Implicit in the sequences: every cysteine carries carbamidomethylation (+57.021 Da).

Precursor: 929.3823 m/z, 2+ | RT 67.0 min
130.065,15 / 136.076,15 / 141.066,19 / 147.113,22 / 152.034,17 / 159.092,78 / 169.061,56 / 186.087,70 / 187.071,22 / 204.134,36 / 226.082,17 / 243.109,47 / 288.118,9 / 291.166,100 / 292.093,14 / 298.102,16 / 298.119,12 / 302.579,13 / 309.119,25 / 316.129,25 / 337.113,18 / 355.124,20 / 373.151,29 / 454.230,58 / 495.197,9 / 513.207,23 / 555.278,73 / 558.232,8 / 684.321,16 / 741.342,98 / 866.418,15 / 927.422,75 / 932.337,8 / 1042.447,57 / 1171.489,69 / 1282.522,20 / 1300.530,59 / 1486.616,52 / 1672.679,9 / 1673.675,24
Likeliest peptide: GQGEWEEDWGETYSGK - very strong
Monoisotopic mass: 1856.7489 Da
Backbone bonds with an ion: 14 of 15
From protein: acylaminoacyl-peptidase (KK1_040596, A0A151R6E1)
Organism: Cajanus cajan
Precursor neutral mass: 1856.750 Da
Order not shown by the fragments: G1-Q2
Ion assignments:
147.11 y1
204.13 y2
291.17 y3
454.23 y4
555.28 y5
684.32 y6
741.34 y7
927.42 y8
1042.45 y9
1171.49 y10
1300.53 y11
1486.62 y12
1672.68 y14
186.09 b2
243.11 b3
558.23 b5
1282.52 y11-H2O
169.06 b2-NH3
226.08 b3-NH3
355.12 b4-NH3
187.07 internal GE
288.12 internal GET
298.12 internal EW-H2O
316.13 internal EW
373.15 internal GEW
136.08 imm. Y
159.09 imm. W

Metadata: Organism of origin: Cajanus cajan. Digestion protease: trypsin. Spectra were acquired on Q Exactive HF.